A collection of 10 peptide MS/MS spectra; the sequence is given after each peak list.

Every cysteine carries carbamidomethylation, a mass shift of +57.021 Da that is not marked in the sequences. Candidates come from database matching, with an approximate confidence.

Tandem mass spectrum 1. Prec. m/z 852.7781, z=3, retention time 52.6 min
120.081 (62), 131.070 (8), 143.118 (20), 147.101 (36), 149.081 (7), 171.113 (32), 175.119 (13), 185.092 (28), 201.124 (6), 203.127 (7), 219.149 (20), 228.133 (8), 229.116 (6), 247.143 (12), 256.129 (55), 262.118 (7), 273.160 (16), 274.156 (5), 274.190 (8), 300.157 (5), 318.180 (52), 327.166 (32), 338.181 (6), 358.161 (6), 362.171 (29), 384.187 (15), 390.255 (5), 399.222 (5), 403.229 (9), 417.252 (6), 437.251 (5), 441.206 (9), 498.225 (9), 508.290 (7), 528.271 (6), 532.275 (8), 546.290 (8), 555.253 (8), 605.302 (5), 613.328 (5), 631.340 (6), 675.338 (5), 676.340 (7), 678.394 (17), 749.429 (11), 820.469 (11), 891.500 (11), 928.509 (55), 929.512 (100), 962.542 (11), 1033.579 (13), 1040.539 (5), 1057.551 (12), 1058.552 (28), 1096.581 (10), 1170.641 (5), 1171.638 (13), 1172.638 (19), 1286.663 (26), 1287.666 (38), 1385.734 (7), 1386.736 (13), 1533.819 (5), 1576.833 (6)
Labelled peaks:
- 175.119: y1 +R
- 338.181: y2 +Y
- 437.251: y3 +V
- 508.290: y4 +A
- 678.394: y6 +GL
- 749.429: y7 +A
- 820.469: y8 +A
- 891.500: y9 +A
- 962.542: y10 +A
- 1033.579: y11 +A
- 1576.833: y18
- 1058.552: y25^2
- 185.092: b2 +[Acetyl]-AA
- 256.129: b3 +A
- 327.166: b4 +A
- 384.187: b5 +G
- 441.206: b6 +G
- 498.225: b7 +G
- 555.253: b8 +G
- 228.133: a3
Peptide: [Acetyl]-AAAAGGGGPGTAVGATGSGIAAAAAGLAVYR (99%)

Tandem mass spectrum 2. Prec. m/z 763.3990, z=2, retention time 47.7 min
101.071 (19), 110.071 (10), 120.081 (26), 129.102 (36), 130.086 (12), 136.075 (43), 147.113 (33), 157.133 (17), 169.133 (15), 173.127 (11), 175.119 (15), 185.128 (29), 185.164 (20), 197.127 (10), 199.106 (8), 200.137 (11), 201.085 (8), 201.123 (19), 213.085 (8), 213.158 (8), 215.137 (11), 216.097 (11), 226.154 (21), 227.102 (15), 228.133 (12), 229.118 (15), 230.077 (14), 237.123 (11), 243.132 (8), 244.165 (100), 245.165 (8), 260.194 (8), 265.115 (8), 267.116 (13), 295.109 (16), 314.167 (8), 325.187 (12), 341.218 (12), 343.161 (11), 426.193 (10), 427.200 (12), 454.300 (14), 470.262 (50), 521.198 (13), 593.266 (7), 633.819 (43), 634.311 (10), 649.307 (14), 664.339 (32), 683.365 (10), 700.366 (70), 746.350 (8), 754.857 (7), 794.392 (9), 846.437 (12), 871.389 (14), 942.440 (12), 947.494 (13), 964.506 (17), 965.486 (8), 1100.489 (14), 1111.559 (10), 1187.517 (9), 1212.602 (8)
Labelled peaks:
- 147.113: y1 +K
- 260.194: y2 +I
- 794.392: y6
- 964.506: y8 +GL
- 1111.559: y9 +F
- 1212.602: y10 +T
- 185.128: b2 +IA
- 314.167: b3 +E
- 129.102: y1-H2O
- 130.086: y1-NH3
- 649.307: y5-NH3
- 947.494: y8-NH3
- 157.133: a2
- 120.081: imm F
- 136.075: imm Y
Peptide: IAETFGLQENYIK (99%)

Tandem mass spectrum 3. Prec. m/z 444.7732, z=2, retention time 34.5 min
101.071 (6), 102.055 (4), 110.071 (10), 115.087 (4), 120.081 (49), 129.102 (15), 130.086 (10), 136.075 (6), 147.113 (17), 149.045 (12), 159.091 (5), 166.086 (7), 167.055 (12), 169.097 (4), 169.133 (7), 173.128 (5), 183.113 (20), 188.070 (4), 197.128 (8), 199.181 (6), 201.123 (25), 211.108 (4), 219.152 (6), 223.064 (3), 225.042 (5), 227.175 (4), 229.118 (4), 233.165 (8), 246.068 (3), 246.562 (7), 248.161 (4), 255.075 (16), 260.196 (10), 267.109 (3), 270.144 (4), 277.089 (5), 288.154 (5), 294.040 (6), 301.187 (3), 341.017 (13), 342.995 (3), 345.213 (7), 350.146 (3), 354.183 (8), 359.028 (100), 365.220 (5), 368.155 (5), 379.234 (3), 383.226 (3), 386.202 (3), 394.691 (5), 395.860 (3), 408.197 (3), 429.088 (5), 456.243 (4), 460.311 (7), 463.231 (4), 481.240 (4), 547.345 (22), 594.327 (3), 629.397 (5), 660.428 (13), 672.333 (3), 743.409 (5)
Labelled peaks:
- 147.113: y1 +K
- 260.196: y2 +L
- 460.311: y4 +SI
- 547.345: y5 +S
- 660.428: y6 +L
- 229.118: b2 +EV
- 129.102: y1-H2O
- 130.086: y1-NH3
- 211.108: b2-H2O
- 102.055: a1
- 201.123: a2
- 270.144: int(LSS-H2O)
- 288.154: int(LSS)
Peptide: EVLSSILK (99%)

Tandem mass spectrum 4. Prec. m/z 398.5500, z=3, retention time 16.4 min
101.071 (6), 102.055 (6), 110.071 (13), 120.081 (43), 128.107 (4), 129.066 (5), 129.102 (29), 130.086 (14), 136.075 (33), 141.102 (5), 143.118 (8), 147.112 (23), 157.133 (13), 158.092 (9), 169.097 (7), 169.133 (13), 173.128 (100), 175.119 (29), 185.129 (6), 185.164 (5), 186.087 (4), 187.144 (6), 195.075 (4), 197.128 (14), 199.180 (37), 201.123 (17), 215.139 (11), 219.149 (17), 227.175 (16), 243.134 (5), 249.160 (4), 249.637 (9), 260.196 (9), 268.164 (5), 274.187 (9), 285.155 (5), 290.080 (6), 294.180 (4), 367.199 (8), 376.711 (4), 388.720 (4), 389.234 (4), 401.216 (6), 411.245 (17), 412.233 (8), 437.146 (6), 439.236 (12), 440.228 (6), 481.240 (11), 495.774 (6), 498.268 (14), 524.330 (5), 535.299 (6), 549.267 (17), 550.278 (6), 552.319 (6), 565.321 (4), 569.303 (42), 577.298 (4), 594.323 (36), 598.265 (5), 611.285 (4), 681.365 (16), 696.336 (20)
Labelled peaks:
- 175.119: y1 +R
- 274.187: y2 +V
- 411.245: y3 +H
- 524.330: y4 +L
- 376.711: y6^2 +NN
- 412.233: y7^2 +A
- 158.092: y1-NH3
- 101.071: a1
- 102.055: imm E
- 110.071: imm H
Peptide: QELANNLHVR (90%)

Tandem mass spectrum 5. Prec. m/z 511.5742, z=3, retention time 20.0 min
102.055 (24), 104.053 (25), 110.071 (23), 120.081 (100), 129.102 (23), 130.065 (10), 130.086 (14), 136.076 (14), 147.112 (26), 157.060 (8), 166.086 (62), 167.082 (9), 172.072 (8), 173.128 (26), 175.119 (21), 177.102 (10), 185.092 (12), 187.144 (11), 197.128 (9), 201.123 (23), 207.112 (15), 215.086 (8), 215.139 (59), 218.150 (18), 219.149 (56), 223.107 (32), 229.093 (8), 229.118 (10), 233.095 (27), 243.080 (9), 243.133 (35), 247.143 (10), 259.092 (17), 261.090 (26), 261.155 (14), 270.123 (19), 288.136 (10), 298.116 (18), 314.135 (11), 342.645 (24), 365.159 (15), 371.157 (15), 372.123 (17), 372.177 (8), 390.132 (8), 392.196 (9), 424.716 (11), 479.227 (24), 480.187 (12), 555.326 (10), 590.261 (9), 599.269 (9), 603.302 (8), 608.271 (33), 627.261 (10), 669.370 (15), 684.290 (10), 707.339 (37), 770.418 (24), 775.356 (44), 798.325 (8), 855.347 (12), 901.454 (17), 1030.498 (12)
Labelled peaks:
- 147.112: y1 +K
- 218.150: y2 +A
- 555.326: y5 +SHL
- 669.370: y6 +N
- 770.418: y7 +T
- 901.454: y8 +M
- 1030.498: y9 +E
- 243.133: b2 +IE
- 372.177: b3 +E
- 129.102: y1-H2O
- 130.086: y1-NH3
- 201.123: y2-NH3
- 215.139: a2
- 372.123: int(EEM-H2O)
- 390.132: int(EEM)
- 102.055: imm E
- 104.053: imm M
- 110.071: imm H
Peptide: IEEMEMTNSHLAK (99%)

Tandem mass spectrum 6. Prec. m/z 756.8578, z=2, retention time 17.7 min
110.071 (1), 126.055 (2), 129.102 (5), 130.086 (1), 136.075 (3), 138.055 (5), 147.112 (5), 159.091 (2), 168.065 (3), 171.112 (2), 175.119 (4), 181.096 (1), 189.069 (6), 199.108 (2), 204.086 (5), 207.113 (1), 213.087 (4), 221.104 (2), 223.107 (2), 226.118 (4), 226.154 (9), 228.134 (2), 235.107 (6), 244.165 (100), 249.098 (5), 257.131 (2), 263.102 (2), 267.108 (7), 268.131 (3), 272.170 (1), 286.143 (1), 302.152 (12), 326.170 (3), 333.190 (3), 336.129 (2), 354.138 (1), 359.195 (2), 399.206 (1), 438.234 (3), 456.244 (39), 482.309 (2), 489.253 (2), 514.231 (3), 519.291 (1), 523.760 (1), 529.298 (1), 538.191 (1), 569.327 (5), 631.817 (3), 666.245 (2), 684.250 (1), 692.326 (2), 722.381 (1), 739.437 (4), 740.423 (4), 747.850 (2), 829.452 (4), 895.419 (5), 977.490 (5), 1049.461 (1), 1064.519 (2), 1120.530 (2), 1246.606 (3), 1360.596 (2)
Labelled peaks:
- 147.112: y1 +K
- 333.190: y2 +W
- 519.291: y4 +SV
- 829.452: y8
- 1246.606: y12
- 692.326: y13^2 +H
- 267.108: b2 +EH
- 354.138: b3 +S
- 684.250: b6 +SDQ
- 129.102: y1-H2O
- 130.086: y1-NH3
- 249.098: b2-H2O
- 336.129: b3-H2O
- 538.191: b5-H2O
- 666.245: b6-H2O
- 747.850: precursor-H2O^2
- 110.071: imm H
- 159.091: imm W
Peptide: EHSSDQPAAASVWK (90%)

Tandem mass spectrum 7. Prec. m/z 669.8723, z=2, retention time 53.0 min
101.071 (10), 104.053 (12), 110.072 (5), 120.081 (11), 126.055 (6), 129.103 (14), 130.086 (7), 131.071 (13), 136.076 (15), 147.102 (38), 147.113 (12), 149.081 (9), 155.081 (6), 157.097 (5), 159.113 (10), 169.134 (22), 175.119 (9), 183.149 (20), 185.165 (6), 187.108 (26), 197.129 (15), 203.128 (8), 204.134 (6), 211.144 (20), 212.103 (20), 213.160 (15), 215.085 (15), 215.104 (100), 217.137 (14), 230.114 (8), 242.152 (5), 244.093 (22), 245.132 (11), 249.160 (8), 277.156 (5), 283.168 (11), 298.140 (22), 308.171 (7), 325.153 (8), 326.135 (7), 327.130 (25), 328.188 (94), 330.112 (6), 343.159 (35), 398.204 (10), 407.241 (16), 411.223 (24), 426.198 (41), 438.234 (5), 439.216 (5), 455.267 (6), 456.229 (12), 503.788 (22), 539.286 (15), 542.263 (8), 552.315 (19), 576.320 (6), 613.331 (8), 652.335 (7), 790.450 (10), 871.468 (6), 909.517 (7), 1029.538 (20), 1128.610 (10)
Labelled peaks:
- 175.119: y1 +R
- 871.468: y7
- 1029.538: y9 +GT
- 1128.610: y10 +V
- 613.331: y11^2 +P
- 211.144: b2 +LP
- 183.149: a2
- 120.081: imm F
- 136.076: imm Y
Peptide: LPVGTTATLYFR (90%)

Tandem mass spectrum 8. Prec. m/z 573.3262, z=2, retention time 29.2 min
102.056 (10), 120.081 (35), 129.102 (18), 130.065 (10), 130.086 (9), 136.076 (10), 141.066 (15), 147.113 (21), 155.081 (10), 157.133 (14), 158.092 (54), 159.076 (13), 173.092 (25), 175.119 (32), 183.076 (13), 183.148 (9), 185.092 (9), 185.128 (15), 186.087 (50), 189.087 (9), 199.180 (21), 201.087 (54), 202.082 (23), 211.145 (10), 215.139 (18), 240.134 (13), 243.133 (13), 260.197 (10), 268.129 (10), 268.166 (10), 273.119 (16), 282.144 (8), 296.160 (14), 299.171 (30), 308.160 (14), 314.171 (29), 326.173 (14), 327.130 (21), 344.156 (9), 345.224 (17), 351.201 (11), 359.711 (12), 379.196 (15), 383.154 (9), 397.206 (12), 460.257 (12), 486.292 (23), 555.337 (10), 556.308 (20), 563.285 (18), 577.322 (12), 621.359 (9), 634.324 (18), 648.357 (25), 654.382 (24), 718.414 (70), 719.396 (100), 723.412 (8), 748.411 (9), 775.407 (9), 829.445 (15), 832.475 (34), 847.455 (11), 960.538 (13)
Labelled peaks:
- 147.113: y1 +K
- 260.197: y2 +L
- 577.322: y5 +SET
- 648.357: y6 +A
- 719.396: y7 +A
- 832.475: y8 +I
- 201.087: b2 +EA
- 314.171: b3 +L
- 129.102: y1-H2O
- 130.086: y1-NH3
- 183.076: b2-H2O
- 296.160: b3-H2O
- 102.056: a1
- 173.092: a2
Peptide: EALIAASETLK (99%)

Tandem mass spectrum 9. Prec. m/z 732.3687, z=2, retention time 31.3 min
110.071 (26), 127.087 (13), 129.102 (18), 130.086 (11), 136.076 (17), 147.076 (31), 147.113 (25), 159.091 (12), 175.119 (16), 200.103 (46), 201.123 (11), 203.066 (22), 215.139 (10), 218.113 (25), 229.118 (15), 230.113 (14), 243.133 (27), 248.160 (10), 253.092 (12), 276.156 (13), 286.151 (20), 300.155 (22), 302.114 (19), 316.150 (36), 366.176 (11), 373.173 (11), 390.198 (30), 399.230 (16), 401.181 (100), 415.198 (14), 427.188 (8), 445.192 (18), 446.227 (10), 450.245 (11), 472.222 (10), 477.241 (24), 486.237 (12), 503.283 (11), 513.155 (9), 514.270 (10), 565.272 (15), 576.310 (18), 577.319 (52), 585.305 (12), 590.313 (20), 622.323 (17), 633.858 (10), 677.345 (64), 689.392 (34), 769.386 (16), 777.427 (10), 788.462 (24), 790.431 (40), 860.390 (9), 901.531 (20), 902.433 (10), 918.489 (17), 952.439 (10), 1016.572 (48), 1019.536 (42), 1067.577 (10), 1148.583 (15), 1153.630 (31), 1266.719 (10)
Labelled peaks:
- 147.113: y1 +K
- 276.156: y2 +E
- 390.198: y3 +N
- 503.283: y4 +L
- 590.313: y5 +S
- 677.345: y6 +S
- 790.431: y7 +I
- 918.489: y8 +Q
- 1019.536: y9 +T
- 1148.583: y10 +E
- 203.066: b2 +SD
- 316.150: b3 +L
- 445.192: b4 +E
- 129.102: y1-H2O
- 130.086: y1-NH3
- 373.173: y3-NH3
- 622.323: y11-H2O^2
Peptide: SDLETQISSLNEK (99%)

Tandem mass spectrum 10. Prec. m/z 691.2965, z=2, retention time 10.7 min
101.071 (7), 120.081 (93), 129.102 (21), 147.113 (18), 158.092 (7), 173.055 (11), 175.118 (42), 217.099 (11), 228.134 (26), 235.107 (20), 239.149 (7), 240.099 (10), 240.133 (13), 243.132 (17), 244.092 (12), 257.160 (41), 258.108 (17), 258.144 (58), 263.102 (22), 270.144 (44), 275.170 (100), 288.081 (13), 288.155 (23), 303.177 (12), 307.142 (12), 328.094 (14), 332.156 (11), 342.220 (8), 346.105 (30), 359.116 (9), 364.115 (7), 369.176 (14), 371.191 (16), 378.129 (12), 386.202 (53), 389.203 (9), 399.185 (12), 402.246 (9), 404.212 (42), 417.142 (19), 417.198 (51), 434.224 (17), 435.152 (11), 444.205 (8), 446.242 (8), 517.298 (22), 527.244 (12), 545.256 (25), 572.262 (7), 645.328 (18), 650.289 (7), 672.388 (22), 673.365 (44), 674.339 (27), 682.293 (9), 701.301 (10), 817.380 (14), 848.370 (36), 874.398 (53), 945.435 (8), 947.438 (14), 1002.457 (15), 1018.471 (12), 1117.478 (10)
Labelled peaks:
- 147.113: y1 +K
- 307.142: y2 +C
- 444.205: y3 +H
- 572.262: y4 +Q
- 701.301: y5 +E
- 848.370: y6 +F
- 947.438: y7 +V
- 1018.471: y8 +A
- 364.115: b3 +ESM[Oxidation]
- 435.152: b4 +A
- 129.102: y1-H2O
- 346.105: b3-H2O
- 417.142: b4-H2O
- 682.293: precursor-H2O^2
- 101.071: imm Q
- 120.081: imm F
Peptide: ESM[Oxidation]AVFEQHCK (99%)

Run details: organism=Homo sapiens. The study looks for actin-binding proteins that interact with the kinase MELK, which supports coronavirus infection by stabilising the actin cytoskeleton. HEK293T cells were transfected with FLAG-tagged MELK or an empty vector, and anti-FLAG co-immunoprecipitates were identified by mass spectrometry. Experimental condition: strain: HEK293T; material: cell lysate; extract: anti-FLAG immunoprecipitate, 3×FLAG peptide eluate; time: 48 h after transfection. Digestion was done with trypsin. For these measurements the instrument was Q Exactive HF and fragmentation was done by HCD.